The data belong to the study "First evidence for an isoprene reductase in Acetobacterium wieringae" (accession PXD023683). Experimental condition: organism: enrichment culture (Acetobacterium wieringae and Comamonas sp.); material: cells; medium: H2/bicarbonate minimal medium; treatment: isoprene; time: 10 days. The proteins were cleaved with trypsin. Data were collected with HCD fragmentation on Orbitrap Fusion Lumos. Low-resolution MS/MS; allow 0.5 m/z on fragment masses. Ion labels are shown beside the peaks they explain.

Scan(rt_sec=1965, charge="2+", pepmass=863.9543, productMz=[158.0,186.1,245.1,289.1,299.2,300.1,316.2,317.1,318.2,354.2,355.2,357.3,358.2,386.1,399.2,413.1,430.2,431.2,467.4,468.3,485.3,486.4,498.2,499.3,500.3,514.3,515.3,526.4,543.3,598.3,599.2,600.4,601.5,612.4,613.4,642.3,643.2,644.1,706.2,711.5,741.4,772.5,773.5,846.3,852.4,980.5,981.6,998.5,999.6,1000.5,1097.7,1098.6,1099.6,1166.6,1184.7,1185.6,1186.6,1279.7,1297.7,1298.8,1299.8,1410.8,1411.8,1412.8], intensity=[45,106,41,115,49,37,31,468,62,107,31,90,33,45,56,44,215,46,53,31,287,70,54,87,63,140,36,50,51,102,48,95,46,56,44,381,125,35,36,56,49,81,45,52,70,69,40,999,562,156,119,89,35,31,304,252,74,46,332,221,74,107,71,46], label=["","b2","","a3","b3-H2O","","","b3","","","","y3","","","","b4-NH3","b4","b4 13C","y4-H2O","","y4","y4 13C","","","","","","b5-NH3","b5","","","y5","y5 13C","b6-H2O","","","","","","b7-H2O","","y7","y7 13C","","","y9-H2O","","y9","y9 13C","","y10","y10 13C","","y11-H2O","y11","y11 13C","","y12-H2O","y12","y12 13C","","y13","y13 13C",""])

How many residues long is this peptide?
It contains 16 residues.

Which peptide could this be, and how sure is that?
NAMILSVPEGDDKPLK
P(correct): 99%

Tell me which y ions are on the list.
y3, y4, y5, y7, y9, y10, y11, y12 and y13.

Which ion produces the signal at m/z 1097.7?
The peak at m/z 1097.7 is assigned to y10, which represents the last 10 residues (VPEGDDKPLK), charge 1+.

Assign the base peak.
The identity of the m/z 998.5 peak is y9: the last 9 residues (PEGDDKPLK), charge 1+.